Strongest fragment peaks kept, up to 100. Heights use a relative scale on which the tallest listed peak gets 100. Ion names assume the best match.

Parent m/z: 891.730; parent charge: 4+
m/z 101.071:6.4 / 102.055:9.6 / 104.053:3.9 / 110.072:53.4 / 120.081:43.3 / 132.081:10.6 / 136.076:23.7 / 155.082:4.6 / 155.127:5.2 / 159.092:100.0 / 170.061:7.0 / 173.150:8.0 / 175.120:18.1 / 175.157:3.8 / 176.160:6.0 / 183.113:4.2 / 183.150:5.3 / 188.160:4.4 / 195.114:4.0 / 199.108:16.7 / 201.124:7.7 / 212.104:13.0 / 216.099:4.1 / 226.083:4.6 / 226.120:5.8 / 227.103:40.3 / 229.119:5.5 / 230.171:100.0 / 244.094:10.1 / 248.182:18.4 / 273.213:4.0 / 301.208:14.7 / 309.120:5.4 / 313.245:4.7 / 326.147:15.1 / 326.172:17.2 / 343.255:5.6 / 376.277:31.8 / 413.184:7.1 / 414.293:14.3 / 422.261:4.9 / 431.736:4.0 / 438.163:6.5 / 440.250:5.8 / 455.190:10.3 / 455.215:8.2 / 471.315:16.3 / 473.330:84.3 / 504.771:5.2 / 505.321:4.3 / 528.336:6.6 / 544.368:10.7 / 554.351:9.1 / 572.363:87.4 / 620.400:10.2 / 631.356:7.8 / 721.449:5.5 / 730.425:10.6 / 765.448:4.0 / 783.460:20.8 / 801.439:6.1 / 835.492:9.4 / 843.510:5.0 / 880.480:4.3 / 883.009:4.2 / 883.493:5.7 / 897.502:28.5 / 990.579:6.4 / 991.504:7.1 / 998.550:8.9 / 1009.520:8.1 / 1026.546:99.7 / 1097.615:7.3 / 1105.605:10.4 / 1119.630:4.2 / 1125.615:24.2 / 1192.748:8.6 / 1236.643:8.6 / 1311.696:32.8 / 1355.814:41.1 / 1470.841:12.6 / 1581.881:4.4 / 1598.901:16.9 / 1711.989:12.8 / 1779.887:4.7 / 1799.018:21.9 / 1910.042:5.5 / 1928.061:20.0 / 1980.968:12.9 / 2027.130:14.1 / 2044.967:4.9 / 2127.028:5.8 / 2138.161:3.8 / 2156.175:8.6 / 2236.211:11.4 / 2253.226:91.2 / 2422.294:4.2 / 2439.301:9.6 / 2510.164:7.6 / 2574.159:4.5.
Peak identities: y1 +K[TMT6plex] = 376.277; y2 +P = 473.330; y3 +F = 620.400; y4 +T = 721.449; y5 +N = 835.492; y6 +K[TMT6plex] = 1192.748; y7 +Y = 1355.814; y8 +D = 1470.841; y9 +Q = 1598.901; y10 +L = 1711.989; y11 +S = 1799.018; y12 +E = 1928.061; y13 +V = 2027.130; y14 +E = 2156.175; y15 +P = 2253.226; y16 +W = 2439.301; b1 +[TMT6plex]-A = 301.208; b2 +L = 414.293; b3 +G = 471.315; b4 +T = 572.363; b6 +PN = 783.460; b7 +N = 897.502; b8 +E = 1026.546; b9 +V = 1125.615; b10 +W = 1311.696; y9-17 = 1581.881; y12-18 = 1910.042; y14-18 = 2138.161; y15-17 = 2236.211; y16-17 = 2422.294; b4-18 = 554.351; b6-18 = 765.448; b7-17 = 880.480; b8-17 = 1009.520; a1 = 273.213; a4 = 544.368; a8 = 998.550; a9 = 1097.615; internal SL-18 = 183.113; internal TP = 199.108; internal SL = 201.124; internal PN = 212.104; internal NT = 216.099; internal NE-18 = 226.083; internal PE = 227.103; internal EV = 229.119; internal NE = 244.094; internal PNN = 326.147; internal PEV = 326.172; internal WPE = 413.184; internal PNNE = 455.190; internal PEVE = 455.215; Q immonium = 101.071; E immonium = 102.055; F immonium = 120.081; Y immonium = 136.076; W immonium = 159.092; tag ion = 230.171
Top hit: [TMT6plex]-ALGTPNNEVWPEVESLQDYK[TMT6plex]NTFPK[TMT6plex]
Estimated confidence: secure, 99%
Mods: a TMT 6/10/11-plex tag on the N-terminus, a TMT 6/10/11-plex tag on K20 and a TMT 6/10/11-plex tag on K25; Chemical formula: C154[13C]12H254N35[15N]3O48; Cleavages seen: 23 of 24; Observed mass: 3562.891 Da; Residues the ladder does not order: P5-N6

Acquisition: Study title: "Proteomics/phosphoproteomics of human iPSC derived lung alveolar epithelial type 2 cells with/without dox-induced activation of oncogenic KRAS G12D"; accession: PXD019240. Organism of origin: Homo sapiens. Experimental condition: strain: iPSC line with NKX2-1 GFP and SFTPC tdTomato reporters; material: iPSC-derived alveolar epithelial type 2 cells; genotype: doxycycline-inducible KRAS G12D in AAVS1; extract: whole proteome; tmt mix: doxycycline vs vehicle. For digestion, trypsin was used. The mass spectrometer used for acquisition was Q Exactive HF-X. Peaks come from MaxQuant's processed lists, in which most multiply charged fragments are given as 1+.